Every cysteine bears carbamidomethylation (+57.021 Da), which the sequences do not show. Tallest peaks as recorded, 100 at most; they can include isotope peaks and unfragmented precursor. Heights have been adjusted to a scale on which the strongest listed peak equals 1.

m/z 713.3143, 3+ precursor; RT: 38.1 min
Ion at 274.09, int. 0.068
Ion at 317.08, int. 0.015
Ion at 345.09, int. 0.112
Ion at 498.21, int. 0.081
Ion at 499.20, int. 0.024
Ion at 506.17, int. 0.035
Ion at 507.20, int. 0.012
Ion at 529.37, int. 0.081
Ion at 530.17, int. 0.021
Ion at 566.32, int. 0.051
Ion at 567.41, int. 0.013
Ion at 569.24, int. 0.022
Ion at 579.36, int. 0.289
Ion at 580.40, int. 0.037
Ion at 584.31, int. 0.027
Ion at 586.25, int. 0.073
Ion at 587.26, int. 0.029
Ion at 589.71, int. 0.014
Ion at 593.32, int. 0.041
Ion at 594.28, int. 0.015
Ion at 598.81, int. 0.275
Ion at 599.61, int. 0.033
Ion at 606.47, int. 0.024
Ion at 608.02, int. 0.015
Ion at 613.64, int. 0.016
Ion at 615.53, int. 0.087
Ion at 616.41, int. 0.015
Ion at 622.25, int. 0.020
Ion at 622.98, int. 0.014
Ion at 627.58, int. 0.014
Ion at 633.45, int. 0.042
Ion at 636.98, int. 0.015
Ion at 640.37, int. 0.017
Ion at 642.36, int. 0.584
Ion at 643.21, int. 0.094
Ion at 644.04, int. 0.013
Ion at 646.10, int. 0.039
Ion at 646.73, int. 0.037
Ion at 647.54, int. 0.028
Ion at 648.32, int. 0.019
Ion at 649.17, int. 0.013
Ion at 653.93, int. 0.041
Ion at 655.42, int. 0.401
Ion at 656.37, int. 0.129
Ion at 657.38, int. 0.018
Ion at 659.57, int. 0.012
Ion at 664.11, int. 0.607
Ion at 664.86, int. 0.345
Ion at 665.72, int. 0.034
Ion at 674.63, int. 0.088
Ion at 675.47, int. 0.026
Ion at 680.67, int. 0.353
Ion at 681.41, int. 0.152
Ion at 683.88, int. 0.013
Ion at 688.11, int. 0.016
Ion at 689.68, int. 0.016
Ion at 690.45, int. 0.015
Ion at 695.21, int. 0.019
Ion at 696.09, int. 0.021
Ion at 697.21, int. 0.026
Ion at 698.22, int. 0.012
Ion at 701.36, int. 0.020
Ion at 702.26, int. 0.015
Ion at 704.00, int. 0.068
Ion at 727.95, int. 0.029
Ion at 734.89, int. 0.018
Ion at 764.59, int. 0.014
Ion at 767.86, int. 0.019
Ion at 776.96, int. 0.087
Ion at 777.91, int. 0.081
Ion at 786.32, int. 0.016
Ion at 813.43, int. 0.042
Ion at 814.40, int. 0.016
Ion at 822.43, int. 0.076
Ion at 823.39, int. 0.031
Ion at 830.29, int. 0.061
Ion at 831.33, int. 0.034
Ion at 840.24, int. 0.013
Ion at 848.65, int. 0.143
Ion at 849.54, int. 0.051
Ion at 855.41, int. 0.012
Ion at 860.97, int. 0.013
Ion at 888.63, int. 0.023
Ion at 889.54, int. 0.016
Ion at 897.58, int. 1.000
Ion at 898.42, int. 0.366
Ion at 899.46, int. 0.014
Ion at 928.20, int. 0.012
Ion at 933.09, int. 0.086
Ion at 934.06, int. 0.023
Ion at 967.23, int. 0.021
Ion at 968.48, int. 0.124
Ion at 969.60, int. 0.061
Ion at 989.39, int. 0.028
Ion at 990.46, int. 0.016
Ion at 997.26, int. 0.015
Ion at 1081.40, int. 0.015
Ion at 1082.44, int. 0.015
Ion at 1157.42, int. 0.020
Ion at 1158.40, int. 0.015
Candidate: SDAAPAAS(ph)DSKPSSAEPAPSSK
Est. probability: 85%
Next best: SDAAPAASDS(ph)KPSSAEPAPSSK (prob. 10%)
These differ only in where the modification sits.
Elemental formula: C84H137N24O39P
Monoisotopic mass: 2136.9212 Da
Bond coverage: 8 of 21
Source protein: Brain acid soluble protein 1 (Basp1, Q91XV3)
Protein positions: 160-181
Matched peaks (best match): y6 at 586.25, y11++ at 529.37, y12++ at 593.32, y16++ at 813.43, y18++ at 897.58, y18+++ at 598.81, y19++ at 933.09, y20++ at 968.48, b3 at 274.09, b4 at 345.09, b13++ at 633.45, b16++ at 776.96, y6-NH3 at 569.24, b16-H3PO4++ at 727.95, y18-H3PO4++ or y17++ at 848.65, prec-H3PO4+++ at 680.67, y6 isotope at 587.26

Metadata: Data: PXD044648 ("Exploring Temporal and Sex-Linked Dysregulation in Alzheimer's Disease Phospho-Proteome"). Taxonomy: Mus musculus. Sample details: material: hippocampus; time: 9 months of age; extract: TiO2-enriched phosphopeptides. Peptides were produced with trypsin as the protease. The peptide ions were fragmented by CID; the mass spectrometer was LTQ Orbitrap Elite. Low-resolution MS/MS; allow 0.5 m/z on fragment masses.